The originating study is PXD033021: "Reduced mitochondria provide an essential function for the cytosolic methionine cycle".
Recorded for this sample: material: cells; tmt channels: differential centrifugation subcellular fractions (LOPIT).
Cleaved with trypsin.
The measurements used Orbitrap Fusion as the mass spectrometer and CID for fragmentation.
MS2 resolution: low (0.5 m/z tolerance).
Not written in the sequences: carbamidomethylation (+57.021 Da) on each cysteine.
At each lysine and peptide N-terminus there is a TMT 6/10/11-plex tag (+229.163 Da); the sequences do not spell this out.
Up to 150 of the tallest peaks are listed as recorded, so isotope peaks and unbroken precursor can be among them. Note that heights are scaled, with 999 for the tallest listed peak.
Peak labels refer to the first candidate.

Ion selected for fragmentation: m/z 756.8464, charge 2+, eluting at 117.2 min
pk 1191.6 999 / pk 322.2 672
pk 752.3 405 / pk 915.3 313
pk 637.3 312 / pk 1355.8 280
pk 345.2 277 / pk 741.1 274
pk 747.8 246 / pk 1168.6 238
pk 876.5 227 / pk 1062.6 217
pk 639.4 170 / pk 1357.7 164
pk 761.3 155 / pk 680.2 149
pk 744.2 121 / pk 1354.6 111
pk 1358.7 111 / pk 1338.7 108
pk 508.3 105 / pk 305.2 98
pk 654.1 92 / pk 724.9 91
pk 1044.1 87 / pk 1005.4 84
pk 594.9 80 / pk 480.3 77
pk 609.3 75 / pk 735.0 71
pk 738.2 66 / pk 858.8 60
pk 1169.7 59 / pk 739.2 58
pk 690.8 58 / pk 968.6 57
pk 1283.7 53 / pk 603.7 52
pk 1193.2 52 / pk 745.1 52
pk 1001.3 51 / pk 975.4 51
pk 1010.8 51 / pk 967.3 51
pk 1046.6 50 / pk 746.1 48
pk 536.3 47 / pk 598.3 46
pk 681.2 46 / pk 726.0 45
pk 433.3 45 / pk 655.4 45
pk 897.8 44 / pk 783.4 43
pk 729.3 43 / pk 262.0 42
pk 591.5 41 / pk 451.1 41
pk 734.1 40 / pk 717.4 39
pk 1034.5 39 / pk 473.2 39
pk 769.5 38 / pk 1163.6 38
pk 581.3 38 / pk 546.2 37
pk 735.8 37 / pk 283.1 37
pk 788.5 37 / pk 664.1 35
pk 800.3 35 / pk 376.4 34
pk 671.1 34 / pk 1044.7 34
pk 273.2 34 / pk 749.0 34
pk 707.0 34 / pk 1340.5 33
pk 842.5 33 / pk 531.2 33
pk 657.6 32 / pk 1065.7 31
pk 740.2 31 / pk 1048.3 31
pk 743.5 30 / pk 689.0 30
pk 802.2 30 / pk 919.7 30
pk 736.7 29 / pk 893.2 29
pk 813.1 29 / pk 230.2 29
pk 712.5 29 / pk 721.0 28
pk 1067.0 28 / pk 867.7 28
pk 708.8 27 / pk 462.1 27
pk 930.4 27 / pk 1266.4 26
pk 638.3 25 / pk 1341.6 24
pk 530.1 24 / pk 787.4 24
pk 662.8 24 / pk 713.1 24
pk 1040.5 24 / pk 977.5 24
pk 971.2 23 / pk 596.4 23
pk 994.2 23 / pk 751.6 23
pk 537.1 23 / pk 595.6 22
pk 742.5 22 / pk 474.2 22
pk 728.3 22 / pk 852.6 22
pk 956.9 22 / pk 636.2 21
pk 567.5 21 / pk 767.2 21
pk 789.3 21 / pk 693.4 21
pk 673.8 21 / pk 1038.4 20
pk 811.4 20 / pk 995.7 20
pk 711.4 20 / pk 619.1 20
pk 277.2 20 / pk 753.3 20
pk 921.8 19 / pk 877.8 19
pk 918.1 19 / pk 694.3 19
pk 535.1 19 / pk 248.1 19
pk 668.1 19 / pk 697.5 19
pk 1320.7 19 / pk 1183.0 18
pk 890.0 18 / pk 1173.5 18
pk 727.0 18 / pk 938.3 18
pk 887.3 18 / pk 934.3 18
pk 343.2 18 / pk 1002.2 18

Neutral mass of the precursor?
Computed: 1511.678 Da. Method: (m/z − 1.00728) × 2.

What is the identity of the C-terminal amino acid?
That is arginine (R).

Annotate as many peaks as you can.
322.2 [y2 +FR]; 451.1 [y3 +E]; 598.3 [y4 +F]; 761.3 [y5 +Y]; 876.5 [y6 +D]; 1005.4 [y7 +E]; 1168.6 [y8 +Y]; 345.2 [b1 +D]; 508.3 [b2 +Y]; 637.3 [b3 +E]; 752.3 [b4 +D]; 915.3 [b5 +Y]; 1062.6 [b6 +F]; 1191.6 [b7 +E]; 1338.7 [b8 +F]; 305.2 [y2-NH3]; 433.3 [y3-H2O]; 480.3 [a2]; 609.3 [a3]; 747.8 [precursor-H2O 2+]; 638.3 [b3 isotope]; 753.3 [b4 isotope]; 1169.7 [y8 isotope]

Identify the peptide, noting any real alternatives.
DYEDYFEFR - 0.99

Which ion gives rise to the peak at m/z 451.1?
The peak at m/z 451.1 is assigned to y3, which represents the last 3 residues (EFR), charge 1+.

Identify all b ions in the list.
b1, b2, b3, b4, b5, b6, b7 and b8.

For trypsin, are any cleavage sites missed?
Count: 0.

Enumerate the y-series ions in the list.
y2, y3, y4, y5, y6, y7 and y8.